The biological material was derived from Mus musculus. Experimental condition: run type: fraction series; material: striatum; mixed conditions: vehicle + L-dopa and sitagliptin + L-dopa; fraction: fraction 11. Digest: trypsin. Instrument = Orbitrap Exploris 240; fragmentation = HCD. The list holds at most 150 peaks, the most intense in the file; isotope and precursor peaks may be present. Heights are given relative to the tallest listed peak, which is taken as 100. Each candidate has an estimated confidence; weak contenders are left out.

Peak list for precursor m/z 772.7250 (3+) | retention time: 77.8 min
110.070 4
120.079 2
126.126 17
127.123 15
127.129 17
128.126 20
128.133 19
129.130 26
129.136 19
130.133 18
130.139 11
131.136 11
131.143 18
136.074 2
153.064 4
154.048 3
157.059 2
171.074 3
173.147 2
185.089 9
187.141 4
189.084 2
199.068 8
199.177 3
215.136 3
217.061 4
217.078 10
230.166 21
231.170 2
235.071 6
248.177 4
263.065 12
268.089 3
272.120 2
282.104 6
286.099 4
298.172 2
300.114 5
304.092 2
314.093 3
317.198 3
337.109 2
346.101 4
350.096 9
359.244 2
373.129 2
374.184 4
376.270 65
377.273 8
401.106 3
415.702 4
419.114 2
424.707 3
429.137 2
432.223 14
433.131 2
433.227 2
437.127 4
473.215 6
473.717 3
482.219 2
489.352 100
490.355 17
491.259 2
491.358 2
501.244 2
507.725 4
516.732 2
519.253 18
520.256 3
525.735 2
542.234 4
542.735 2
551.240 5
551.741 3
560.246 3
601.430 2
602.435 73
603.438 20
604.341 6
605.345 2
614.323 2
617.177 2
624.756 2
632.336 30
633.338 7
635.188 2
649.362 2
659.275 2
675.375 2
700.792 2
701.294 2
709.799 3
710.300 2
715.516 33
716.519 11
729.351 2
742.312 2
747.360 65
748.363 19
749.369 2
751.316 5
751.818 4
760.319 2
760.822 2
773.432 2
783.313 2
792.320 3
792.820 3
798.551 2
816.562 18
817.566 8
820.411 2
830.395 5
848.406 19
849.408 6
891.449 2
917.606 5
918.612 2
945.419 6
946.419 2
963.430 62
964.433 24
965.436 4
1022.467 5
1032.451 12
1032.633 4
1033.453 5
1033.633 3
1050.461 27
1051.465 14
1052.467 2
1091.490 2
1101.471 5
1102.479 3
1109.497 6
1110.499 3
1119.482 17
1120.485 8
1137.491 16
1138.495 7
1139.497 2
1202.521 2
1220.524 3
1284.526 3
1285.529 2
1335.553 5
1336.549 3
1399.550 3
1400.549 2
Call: (tmt)-SDSLDTDSSM(ox)DTTLILK(tmt), near certain
PTMs: a TMT 6/10/11-plex tag on the N-terminus, oxidation on M10 and a TMT 6/10/11-plex tag on K17
Elemental formula: C91[13C]8H168N20[15N]2O38S
Calculated mass: 2315.1820 Da
Mass error: -12.4 ppm
Explained intensity: 86%
Backbone bonds with an ion: 16 of 16
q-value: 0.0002
From protein: Centrosomal protein of 170 kDa (Cep170, Q6A065)
Position in protein: 870-886
Order not fixed by the main ion series: none
Peak identities:
ion	m/z
reporter ion	126.126
reporter ion	127.123
reporter ion	127.129
reporter ion	128.126
reporter ion	128.133
reporter ion	129.130
reporter ion	129.136
reporter ion	130.133
reporter ion	130.139
reporter ion	131.136
reporter ion	131.143
int. TL-CO	187.141
int. DT-CO	189.084
int. DT-H2O	199.068
int. TL	215.136
int. SM(ox)-H2O	217.061
int. DT	217.078
tag ion	230.166
tag ion isotope	231.170
int. SM(ox)	235.071
int. M(ox)D	263.065
b1	317.198
int. SM(ox)D	350.096
y1-NH3	359.244
y1	376.270
y1 isotope	377.273
b2	432.223
b2 isotope	433.227
int. DSSM(ox)	437.127
y2	489.352
y2 isotope	490.355
a3	491.259
y2 2nd isotope	491.358
b3-H2O	501.244
b3	519.253
b3 isotope	520.256
y3	602.435
y3 isotope	603.438
a4	604.341
a4 isotope	605.345
b4-H2O	614.323
b4	632.336
b4 isotope	633.338
y4	715.516
y4 isotope	716.519
b5-H2O	729.351
b5	747.360
b5 isotope	748.363
b5 2nd isotope	749.369
y5-H2O	798.551
y5	816.562
y5 isotope	817.566
a6	820.411
b6-H2O	830.395
b6	848.406
b6 isotope	849.408
y6	917.606
y6 isotope	918.612
b7-H2O	945.419
b7-H2O isotope	946.419
b7	963.430
b7 isotope	964.433
b7 2nd isotope	965.436
a8	1022.467
b8-H2O	1032.451
y7	1032.633
b8-H2O isotope	1033.453
y7 isotope	1033.633
b8	1050.461
b8 isotope	1051.465
b8 2nd isotope	1052.467
a9	1109.497
a9 isotope	1110.499
b9-H2O	1119.482
b9-H2O isotope	1120.485
b9	1137.491
b9 isotope	1138.495
b9 2nd isotope	1139.497
b10-CH4SO	1220.524
b10	1284.526
b10 isotope	1285.529
b11-CH4SO	1335.553
b11-CH4SO isotope	1336.549
b11	1399.550
b11 isotope	1400.549